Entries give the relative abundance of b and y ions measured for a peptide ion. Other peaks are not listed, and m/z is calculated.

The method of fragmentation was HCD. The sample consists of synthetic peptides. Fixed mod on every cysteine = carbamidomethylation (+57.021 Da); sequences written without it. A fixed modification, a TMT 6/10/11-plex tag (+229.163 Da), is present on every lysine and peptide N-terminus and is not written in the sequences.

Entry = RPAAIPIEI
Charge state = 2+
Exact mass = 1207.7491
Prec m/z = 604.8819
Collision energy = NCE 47
m/z | Height | annotation
1077.662 | 1 | b8
948.619 | 2 | b7
835.535 | 3 | b6
738.482 | 45 | b5
625.398 | 84 | b4
554.361 | 24 | b3
539.335 | 2 | b8++
483.324 | 3 | b2
474.813 | 8 | b7++
471.281 | 4 | y4
418.271 | 100 | b6++
386.271 | 71 | b1
374.229 | 1 | y3
369.745 | 60 | b5++
313.203 | 86 | b4++
261.145 | 5 | y2
132.102 | 25 | y1
END

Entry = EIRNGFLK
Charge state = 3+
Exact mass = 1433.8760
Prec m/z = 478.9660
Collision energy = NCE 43
m/z | Height | annotation
1059.615 | 1 | b7
807.493 | 9 | y5
799.462 | 1 | b5
693.450 | 12 | y4
636.428 | 9 | y3
628.398 | 4 | b3
538.843 | 28 | y7++
530.311 | 4 | b7++
489.360 | 68 | y2
482.301 | 4 | y6++
473.769 | 10 | b6++
472.297 | 28 | b2
400.235 | 8 | b5++
376.276 | 100 | y1
371.724 | 7 | b4++
359.213 | 60 | b1
314.703 | 23 | b3++
245.184 | 1 | y2++
END

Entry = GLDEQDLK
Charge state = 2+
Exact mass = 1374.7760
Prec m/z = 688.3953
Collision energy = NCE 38
m/z | Height | annotation
1089.599 | 3 | y7
1000.515 | 7 | b7
976.515 | 7 | y6
887.431 | 64 | b6
861.488 | 19 | y5
772.404 | 12 | b5
732.445 | 11 | y4
644.345 | 21 | b4
604.387 | 15 | y3
515.303 | 87 | b3
489.360 | 100 | y2
400.276 | 21 | b2
376.276 | 51 | y1
287.192 | 32 | b1
END

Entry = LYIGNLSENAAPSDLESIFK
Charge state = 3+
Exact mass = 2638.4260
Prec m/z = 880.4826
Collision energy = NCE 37
m/z | Height | annotation
1375.742 | 22 | b11
1304.705 | 23 | b10
1264.699 | 58 | y9
1119.625 | 23 | b8
990.582 | 15 | b7
965.587 | 10 | y6
903.550 | 32 | b6
852.503 | 38 | y5
790.466 | 55 | b5
723.460 | 33 | y4
676.423 | 10 | b4
636.428 | 15 | y3
632.853 | 7 | y9++
619.402 | 24 | b3
523.344 | 73 | y2
506.318 | 22 | b2
376.276 | 100 | y1
343.254 | 61 | b1
END

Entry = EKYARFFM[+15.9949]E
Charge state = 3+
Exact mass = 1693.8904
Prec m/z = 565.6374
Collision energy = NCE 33
m/z | Height | annotation
816.371 | 14 | y6
700.908 | 23 | b7++
668.850 | 41 | y8++
553.840 | 64 | b5++
475.789 | 68 | b4++
442.164 | 18 | y3
440.271 | 64 | b3++
359.213 | 50 | b1
358.739 | 91 | b2++
295.096 | 95 | y2
148.060 | 100 | y1
END

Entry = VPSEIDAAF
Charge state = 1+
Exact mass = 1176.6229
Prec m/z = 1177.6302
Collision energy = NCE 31
m/z | Height | annotation
1012.551 | 15 | b8
941.514 | 21 | b7
870.477 | 52 | b6
849.399 | 14 | y8
755.450 | 13 | b5
642.366 | 37 | b4
513.323 | 7 | b3
426.291 | 3 | b2
329.239 | 100 | b1
END

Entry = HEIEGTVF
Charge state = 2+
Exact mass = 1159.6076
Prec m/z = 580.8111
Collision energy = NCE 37
m/z | Height | annotation
995.536 | 2 | b7
896.468 | 25 | b6
795.420 | 38 | b5
738.398 | 35 | b4
609.356 | 57 | b3
498.272 | 3 | b7++
496.272 | 100 | b2
448.737 | 3 | b6++
398.214 | 25 | b5++
369.703 | 33 | b4++
367.229 | 31 | b1
265.155 | 10 | y2
166.086 | 21 | y1
END

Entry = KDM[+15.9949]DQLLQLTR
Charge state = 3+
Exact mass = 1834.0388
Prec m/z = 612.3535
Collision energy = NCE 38
m/z | Height | annotation
986.563 | 11 | y8
871.536 | 41 | y7
743.477 | 11 | y6
723.905 | 7 | b8++
659.876 | 15 | b7++
630.393 | 22 | y5
603.334 | 22 | b6++
546.792 | 22 | b5++
517.309 | 19 | y4
482.762 | 22 | b4++
389.251 | 11 | y3
351.731 | 100 | b2++
294.218 | 11 | b1++
276.167 | 7 | y2
175.119 | 56 | y1
END

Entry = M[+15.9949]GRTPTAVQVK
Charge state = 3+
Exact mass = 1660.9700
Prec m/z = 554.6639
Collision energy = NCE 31
m/z | Height | annotation
1072.656 | 7 | y8
1059.582 | 5 | b8
971.609 | 37 | y7
773.508 | 27 | y5
702.471 | 28 | y4
643.393 | 93 | y10++
614.882 | 7 | y9++
603.403 | 100 | y3
594.324 | 41 | b9++
530.295 | 38 | b8++
486.308 | 5 | y7++
480.760 | 17 | b7++
475.344 | 85 | y2
445.242 | 8 | b6++
387.258 | 8 | y5++
377.206 | 7 | b1
376.276 | 93 | y1
351.739 | 6 | y4++
346.192 | 16 | b4++
302.205 | 12 | y3++
295.668 | 14 | b3++
END

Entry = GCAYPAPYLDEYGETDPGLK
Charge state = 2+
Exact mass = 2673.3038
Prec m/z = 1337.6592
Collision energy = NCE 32
m/z | Height | annotation
1208.636 | 2 | y9
1109.529 | 3 | b8
1045.573 | 3 | y8
997.501 | 1 | y16++
859.509 | 4 | y6
849.413 | 19 | b6
778.376 | 4 | b5
758.461 | 3 | y5
681.323 | 34 | b4
643.434 | 100 | y4
546.381 | 2 | y3
518.259 | 14 | b3
489.360 | 1 | y2
447.222 | 6 | b2
376.276 | 12 | y1
287.192 | 2 | b1
END

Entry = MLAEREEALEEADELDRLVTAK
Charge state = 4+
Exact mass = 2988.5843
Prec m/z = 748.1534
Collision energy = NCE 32
m/z | Height | annotation
1080.565 | 8 | y17++
1037.496 | 33 | b16++
951.523 | 20 | y15++
923.441 | 24 | b14++
916.004 | 7 | y14++
877.134 | 7 | y21+++
858.919 | 83 | b13++
815.760 | 5 | y19+++
814.751 | 3 | b19+++
801.406 | 10 | b12++
794.941 | 23 | y12++
781.728 | 4 | b18+++
772.746 | 16 | y18+++
765.887 | 23 | b11++
760.513 | 18 | y5
744.034 | 9 | b17+++
730.420 | 39 | y11++
701.366 | 19 | b10++
694.901 | 7 | y10++
674.374 | 14 | b4
647.429 | 13 | y4
637.388 | 100 | y9++
636.845 | 8 | b9++
580.303 | 5 | b8++
572.866 | 26 | y8++
548.361 | 32 | y3
544.784 | 23 | b7++
480.263 | 5 | b6++
474.295 | 4 | b2
458.811 | 74 | y6++
447.313 | 13 | y2
415.741 | 11 | b5++
376.276 | 18 | y1
361.211 | 6 | b1
END

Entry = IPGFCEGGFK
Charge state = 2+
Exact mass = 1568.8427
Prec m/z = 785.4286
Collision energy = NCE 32
m/z | Height | annotation
1227.603 | 100 | y9
1194.582 | 2 | b9
1130.550 | 7 | y8
1073.529 | 7 | y7
933.470 | 3 | b6
926.460 | 11 | y6
804.428 | 1 | b5
766.430 | 10 | y5
644.397 | 3 | b4
637.387 | 25 | y4
614.305 | 39 | y9++
580.366 | 7 | y3
523.344 | 6 | y2
497.328 | 2 | b3
463.734 | 1 | y6++
440.307 | 1 | b2
376.276 | 18 | y1
343.254 | 94 | b1
END

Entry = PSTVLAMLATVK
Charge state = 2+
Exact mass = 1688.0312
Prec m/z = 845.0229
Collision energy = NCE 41
m/z | Height | annotation
1113.654 | 14 | b9
1075.675 | 14 | y8
1042.617 | 20 | b8
962.591 | 18 | y7
929.533 | 37 | b7
891.553 | 13 | y6
798.492 | 68 | b6
760.513 | 24 | y5
727.455 | 56 | b5
647.429 | 26 | y4
614.371 | 53 | b4
576.392 | 36 | y3
515.303 | 54 | b3
475.344 | 21 | y2
414.255 | 22 | b2
376.276 | 100 | y1
END